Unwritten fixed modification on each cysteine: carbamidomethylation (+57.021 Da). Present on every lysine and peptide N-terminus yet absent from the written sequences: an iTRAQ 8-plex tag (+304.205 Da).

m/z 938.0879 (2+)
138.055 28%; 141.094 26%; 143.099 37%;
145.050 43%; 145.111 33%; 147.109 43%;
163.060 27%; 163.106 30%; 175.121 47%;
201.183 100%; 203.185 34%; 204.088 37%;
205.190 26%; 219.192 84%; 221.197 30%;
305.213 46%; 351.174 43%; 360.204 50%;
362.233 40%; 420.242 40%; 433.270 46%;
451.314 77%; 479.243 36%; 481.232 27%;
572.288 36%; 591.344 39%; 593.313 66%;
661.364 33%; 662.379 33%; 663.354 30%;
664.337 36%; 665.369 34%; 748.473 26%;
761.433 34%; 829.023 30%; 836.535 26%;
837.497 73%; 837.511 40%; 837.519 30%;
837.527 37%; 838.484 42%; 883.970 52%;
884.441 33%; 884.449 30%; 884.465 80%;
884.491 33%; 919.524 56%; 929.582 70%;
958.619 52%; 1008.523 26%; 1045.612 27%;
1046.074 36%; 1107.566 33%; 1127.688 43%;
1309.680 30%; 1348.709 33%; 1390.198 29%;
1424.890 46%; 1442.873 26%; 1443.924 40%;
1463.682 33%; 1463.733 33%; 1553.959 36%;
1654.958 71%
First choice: GASAAVRPLPSLK
Probability: 99%
Alternative assignments: n/a
Molecular formula: C70[13C]14H147N23[15N]2O22
Backbone bonds with an ion: 8 of 12
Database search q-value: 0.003
Precursor neutral mass: 1874.161 Da
Annotated peaks:
m/z 305.213: whole tag
m/z 362.233: b1
m/z 433.270: b2
m/z 451.314: y1
m/z 591.344: b4
m/z 662.379: b5
m/z 748.473: y4
m/z 761.433: b6
m/z 929.582: p-NH3^2+
m/z 958.619: y6
m/z 1127.688: b9
m/z 1424.890: y11-H2O
m/z 1442.873: y11

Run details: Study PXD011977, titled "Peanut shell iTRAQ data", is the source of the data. The sample material stems from Arachis hypogaea. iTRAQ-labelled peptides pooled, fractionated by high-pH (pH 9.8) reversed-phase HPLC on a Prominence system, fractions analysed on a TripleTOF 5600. Sample conditions: run type: fraction series; material: shell; extract: high-pH reversed-phase peptide fraction; itraq channels: mixed treatment conditions. Digestion enzyme: trypsin. The instrument was TripleTOF 5600.